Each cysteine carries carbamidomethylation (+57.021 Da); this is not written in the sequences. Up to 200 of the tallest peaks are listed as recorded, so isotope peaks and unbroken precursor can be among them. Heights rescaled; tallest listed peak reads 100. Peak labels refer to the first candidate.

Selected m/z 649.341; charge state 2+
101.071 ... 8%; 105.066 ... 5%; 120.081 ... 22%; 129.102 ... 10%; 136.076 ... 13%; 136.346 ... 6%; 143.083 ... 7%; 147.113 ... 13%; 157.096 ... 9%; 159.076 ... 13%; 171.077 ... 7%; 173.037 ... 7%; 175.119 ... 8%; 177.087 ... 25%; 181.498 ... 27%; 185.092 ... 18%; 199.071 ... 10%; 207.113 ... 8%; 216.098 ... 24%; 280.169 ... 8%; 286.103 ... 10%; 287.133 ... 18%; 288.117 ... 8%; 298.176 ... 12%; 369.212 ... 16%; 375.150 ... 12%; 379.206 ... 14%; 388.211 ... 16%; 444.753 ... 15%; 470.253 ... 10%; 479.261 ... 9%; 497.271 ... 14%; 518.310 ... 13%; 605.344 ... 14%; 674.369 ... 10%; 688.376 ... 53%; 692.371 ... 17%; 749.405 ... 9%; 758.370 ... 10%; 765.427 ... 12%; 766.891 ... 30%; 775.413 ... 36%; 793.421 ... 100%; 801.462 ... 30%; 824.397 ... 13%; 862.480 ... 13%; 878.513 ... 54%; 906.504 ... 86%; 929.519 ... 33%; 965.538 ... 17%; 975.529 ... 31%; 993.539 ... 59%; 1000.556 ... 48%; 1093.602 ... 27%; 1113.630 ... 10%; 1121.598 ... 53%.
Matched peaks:
y2 +SA 177.087
b4 518.310
b5 +S 605.344
b6 +S 692.371
b7 +T 793.421
b8 +L 906.504
b9 +S 993.539
b9++ 497.271
b10 +Q 1121.598
y2-H2O 159.076
y3-H2O 287.133
y3-NH3 288.117
y4-NH3 375.150
b6-H2O 674.369
b7-H2O 775.413
b7-H2O++ 388.211
b8-H2O++ 444.753
b9-H2O 975.529
a7 765.427
a8 878.513
a9 965.538
a10 1093.602
internal SQ 216.098
Q immonium 101.071
F immonium 120.081
Top hit: RFTLSSTLSQSA (99%)
Modified residues: none; Elemental formula: C55H92N16O20; Calculated mass: 1296.6674 Da; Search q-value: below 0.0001; Organism: Toxoplasma gondii; Order not fixed by the main ion series: R1-L4, S11-A12

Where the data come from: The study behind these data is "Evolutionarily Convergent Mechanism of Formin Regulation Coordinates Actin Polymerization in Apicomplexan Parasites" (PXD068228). Organism: Toxoplasma gondii ME49. Experimental condition: strain: ME49; extract: in-gel tryptic digest. The proteins underwent trypsin digestion. Measurements were performed with Orbitrap Eclipse as the instrument.